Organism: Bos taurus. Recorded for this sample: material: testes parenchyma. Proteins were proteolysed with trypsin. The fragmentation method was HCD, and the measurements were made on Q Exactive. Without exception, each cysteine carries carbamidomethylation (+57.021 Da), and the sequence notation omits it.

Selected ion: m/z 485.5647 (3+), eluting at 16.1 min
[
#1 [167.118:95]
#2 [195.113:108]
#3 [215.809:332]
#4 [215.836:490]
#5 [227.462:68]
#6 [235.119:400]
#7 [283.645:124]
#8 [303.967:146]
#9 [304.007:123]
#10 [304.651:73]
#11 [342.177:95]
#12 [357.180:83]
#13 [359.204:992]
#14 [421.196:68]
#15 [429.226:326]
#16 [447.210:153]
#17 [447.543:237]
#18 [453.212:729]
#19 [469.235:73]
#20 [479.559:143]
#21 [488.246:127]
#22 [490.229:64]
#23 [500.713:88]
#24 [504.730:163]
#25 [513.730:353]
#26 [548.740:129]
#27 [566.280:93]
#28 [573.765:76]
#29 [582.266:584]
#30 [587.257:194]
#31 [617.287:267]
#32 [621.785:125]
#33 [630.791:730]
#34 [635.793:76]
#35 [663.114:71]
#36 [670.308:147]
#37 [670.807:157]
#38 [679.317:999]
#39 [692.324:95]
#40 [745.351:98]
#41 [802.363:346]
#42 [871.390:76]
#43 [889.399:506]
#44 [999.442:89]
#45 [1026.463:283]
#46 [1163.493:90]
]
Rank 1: PPPHHSGQEEPRS [99%]
Calculated monoisotopic mass: 1453.6698 Da | Precursor mass error: +1.7 ppm | Matched intensity: 76% | Bond coverage: 10 of 12 | Protein: NADH dehydrogenase [ubiquinone] iron-sulfur protein 5 (NDUFS5, Q02379) | Protein positions: 94-106 | Protein's organism: Bos taurus | Residues whose order the peaks leave open: P11-S13
Fragment assignments: 679.317 is y12(2+), 359.204 is y3, 630.791 is y11(2+), 453.212 is y12(3+), 582.266 is y10(2+), 889.399 is y8, 235.119 is internal PH, 513.730 is y9(2+), 802.363 is y7, 429.226 is b4, 1026.463 is y9, 617.287 is y5, 504.730 is y9-18(2+), 670.807 is y12-17(2+), 670.308 is y12-18(2+), 479.559 is parent-18(3+), 548.740 is b10(2+), 488.246 is y4, 621.785 is y11-18(2+), 283.645 is b5(2+), 195.113 is b2, 745.351 is y6, 342.177 is y3-17, 692.324 is b7-18, 167.118 is a2, 566.280 is b5, 871.390 is y8-18